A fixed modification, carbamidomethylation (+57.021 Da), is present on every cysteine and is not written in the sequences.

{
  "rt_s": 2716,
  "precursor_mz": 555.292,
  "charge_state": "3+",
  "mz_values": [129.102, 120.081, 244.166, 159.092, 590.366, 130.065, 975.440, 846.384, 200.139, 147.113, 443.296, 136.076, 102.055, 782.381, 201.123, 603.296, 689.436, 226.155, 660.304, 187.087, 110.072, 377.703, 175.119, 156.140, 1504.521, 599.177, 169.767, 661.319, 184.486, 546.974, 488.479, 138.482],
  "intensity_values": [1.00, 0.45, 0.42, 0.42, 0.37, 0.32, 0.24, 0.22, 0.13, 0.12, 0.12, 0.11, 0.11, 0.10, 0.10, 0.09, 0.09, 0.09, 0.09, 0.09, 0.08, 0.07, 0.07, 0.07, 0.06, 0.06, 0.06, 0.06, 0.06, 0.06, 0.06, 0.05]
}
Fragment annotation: 147.113 y1 | 244.166 y2 | 443.296 y4 | 590.366 y5 | 689.436 y6 | 603.296 b5 | 660.304 b6 | 846.384 b7 | 975.440 b8 | 129.102 y1-H2O | 226.155 y2-H2O | 200.139 internal-AK | 102.055 imm(E) | 120.081 imm(F) | 159.092 imm(W)
Best match: M(ox)GRLEGWEVFAKPK (confidence 99%)
PTMs: oxidation on M1
Calculated monoisotopic mass: 1662.8552 Da
Bonds covered: 8 of 13
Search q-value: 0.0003
Protein match: NADH dehydrogenase [ubiquinone] 1 alpha subcomplex subunit 11 (NDUFA11, Q86Y39)
Position in protein: 127-140
Taxon: Homo sapiens
Neutral mass: 1662.854 Da
Order taken from the database: M1-E5, A11-K12

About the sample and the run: Species sampled: Homo sapiens. Proteolytic enzyme: trypsin. The instrument used was Q Exactive HF.